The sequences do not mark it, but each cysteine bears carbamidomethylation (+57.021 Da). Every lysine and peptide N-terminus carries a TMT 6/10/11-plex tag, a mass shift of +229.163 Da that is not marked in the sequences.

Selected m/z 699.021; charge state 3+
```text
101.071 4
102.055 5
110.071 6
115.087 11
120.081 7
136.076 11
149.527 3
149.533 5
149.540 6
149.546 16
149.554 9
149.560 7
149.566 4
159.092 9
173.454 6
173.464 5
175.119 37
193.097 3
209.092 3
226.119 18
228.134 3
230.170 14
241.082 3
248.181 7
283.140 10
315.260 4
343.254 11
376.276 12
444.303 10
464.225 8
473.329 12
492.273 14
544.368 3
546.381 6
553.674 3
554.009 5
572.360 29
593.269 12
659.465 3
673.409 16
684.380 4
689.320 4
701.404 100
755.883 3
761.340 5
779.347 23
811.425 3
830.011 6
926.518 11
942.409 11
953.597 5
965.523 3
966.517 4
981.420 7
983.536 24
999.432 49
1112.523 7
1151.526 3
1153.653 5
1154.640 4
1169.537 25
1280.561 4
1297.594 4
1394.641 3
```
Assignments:
  175.119 y1+
  464.225 y3+
  593.269 y4+
  779.347 y5+
  942.409 y6+
  999.432 y7+
  1112.523 y8+
  1169.537 y9+
  1297.594 y10+
  1394.641 y11+
  343.254 b1+
  444.303 b2+
  572.360 b3+
  701.404 b4+
  926.518 b6+
  983.536 b7+
  761.340 y5-H2O+
  981.420 y7-H2O+
  1151.526 y9-H2O+
  1280.561 y10-NH3+
  689.320 y11-NH3++
  684.380 b4-NH3+
  965.523 b7-H2O+
  966.517 b7-NH3+
  315.260 a1+
  544.368 a3+
  673.409 a4+
  226.119 int PQ
  228.134 int GLG
  283.140 int PQG
  101.071 imm. Q
  102.055 imm. E
  136.076 imm. Y
  159.092 imm. W
  230.170 cleaved tag
ID: ITQEPQGLGYWEAW(+31.99)R
Probability: 90%
Also possible: nothing close
Mods: dioxidation on W14
Chemical formula: C93[13C]4H140N23[15N]O28
Bond coverage: 13 of 14
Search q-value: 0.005
Protein: Sperm acrosome membrane-associated protein 3 (SPACA3, Q8IXA5)
Organism: Homo sapiens

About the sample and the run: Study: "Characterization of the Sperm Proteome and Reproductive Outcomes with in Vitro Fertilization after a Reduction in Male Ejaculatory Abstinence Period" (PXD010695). The sample was sourced from Homo sapiens. Sample conditions: material: sperm from semen; clinical group: normal. The protease here was trypsin. Measured on Orbitrap Fusion (HCD).